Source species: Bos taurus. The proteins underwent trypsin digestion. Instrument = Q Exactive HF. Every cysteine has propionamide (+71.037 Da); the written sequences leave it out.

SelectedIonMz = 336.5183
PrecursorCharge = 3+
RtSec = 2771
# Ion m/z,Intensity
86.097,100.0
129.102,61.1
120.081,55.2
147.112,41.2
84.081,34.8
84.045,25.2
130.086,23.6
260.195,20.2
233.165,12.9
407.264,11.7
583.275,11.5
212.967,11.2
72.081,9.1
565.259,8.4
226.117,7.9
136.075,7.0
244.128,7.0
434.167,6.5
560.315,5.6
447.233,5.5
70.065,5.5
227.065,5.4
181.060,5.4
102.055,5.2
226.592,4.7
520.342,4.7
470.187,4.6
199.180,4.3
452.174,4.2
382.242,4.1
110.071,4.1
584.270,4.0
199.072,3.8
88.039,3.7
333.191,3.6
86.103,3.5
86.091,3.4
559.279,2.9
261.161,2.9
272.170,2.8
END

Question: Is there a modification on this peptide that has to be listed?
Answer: Negative.

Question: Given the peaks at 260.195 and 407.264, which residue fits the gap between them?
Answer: Delta = 147.069; match: phenylalanine (F) (residue mass 147.068).

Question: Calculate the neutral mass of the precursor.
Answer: Subtract 1.00728 from the m/z and multiply the result by 3: 1006.533 Da.

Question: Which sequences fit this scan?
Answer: {"EDDKLFLK": 0.99}

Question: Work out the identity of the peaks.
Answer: imm(E-H2O) = 84.05 | imm(K-NH3) = 84.08 | imm(L/I) = 86.10 | imm(D) = 88.04 | a1 = 102.06 | imm(F) = 120.08 | y1-H2O = 129.10 | y1-NH3 = 130.09 | y1 = 147.11 | b2-H2O = 227.07 | internal LF-CO = 233.17 | internal DK = 244.13 | y2 = 260.20 | internal LF = 261.16 | y6++ = 382.24 | y3 = 407.26 | b4-H2O = 470.19 | y4 = 520.34 | b5-H2O = 583.28

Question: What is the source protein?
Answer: Large neutral amino acids transporter small subunit 4 (SLC43A2, Q0VCM6), residues 550 to 557.

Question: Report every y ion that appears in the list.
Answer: y1, y2, y3, y4 and y6.

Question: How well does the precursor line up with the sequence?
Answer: Referenced to the computed m/z of 336.5184, the error is -0.4 ppm.